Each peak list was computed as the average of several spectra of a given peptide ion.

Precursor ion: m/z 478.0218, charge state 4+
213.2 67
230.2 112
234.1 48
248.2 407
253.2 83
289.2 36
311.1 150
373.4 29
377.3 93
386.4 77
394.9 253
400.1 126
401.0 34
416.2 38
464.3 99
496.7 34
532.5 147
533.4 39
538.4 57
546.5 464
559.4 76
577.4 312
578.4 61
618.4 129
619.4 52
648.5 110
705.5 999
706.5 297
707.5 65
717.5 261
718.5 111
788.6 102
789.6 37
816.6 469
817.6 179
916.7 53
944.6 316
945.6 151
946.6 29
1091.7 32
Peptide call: LRHPNVVQFLGAVTETK (high)
Chemical formula: C86H141N25O24
Order not fixed by the main ion series: L1-N5, V13-T14, T16-K17
Fragment annotation:
y2-H2O: 230.2
y2: 248.2
y5++: 289.2
y3: 377.3
b8-H2O++ or b8-NH3++: 464.3
b9++: 546.5
y5-H2O: 559.4
y5: 577.4
y5 isotope: 578.4
b5: 618.4
b5 isotope: 619.4
y6: 648.5
y7: 705.5
y7 isotope: 706.5
b6: 717.5
b6 isotope: 718.5
a7: 788.6
b7: 816.6
b7 isotope: 817.6
b8: 944.6
b8 isotope: 945.6
b9: 1091.7

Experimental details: The sample was sourced from Zea mays. Fragmentation mode: HCD. Low-resolution MS/MS; allow 0.5 m/z on fragment masses.